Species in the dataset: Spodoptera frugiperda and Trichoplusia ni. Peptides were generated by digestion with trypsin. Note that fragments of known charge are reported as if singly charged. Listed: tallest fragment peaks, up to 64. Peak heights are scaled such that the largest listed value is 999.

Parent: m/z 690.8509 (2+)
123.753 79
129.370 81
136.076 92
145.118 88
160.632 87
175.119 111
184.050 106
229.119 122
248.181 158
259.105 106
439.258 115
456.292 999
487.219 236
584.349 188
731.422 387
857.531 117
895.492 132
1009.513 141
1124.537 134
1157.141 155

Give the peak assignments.
175.119: y1; 456.292: y4; 584.349: y5; 731.422: y6; 1009.513: y8; 259.105: b2; 487.219: b4; 229.119: internal LD; 136.076: imm Y

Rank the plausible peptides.
[-17.0265]-QFLDYFQPAIR
Certainty: 99%

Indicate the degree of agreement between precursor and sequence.
We calculate m/z 690.8510, so the error is -0.1 ppm.

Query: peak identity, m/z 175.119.
That peak, m/z 175.119, is y1: the last residue (R), charge 1+.

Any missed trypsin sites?
None present.